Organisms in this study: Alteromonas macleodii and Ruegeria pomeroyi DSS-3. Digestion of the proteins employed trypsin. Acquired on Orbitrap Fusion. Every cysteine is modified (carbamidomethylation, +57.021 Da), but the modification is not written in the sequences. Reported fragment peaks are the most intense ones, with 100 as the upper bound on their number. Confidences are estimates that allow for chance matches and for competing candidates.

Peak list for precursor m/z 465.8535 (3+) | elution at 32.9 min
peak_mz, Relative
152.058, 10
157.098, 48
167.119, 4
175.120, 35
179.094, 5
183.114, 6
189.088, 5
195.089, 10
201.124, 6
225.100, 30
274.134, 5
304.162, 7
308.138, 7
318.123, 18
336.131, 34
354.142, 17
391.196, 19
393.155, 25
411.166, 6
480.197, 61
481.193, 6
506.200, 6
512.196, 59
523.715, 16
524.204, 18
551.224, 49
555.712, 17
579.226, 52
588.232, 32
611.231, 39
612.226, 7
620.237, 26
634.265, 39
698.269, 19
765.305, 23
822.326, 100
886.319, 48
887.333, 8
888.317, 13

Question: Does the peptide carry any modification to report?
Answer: Yes. To be listed: oxidation on M8.

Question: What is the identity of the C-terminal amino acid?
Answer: R, arginine.

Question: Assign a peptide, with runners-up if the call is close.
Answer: GVESHGMM[+15.9949]CSER - fairly confident

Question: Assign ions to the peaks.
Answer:
822.326: y7-64
480.197: y8-64(2+)
512.196: y8(2+)
551.224: y4
157.098: b2
886.319: y7
634.265: y5-64
611.231: b11(2+)
175.120: y1
336.131: ESH-18 internal
588.232: y10-64(2+)
620.237: y10(2+)
765.305: y6-64
698.269: y5
391.196: y3
354.142: ESH internal
555.712: y9(2+)
523.715: y9-64(2+)
304.162: y2
411.166: ESHG internal

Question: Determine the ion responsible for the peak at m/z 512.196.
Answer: The ion at m/z 512.196 is y8(2+), corresponding to the last 8 residues (HGMMCSER), charge 2+.

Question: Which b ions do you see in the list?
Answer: b2 and b11.

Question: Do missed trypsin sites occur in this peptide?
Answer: It has none.

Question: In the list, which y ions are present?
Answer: y1, y2, y3, y4, y5, y7, y8, y9 and y10.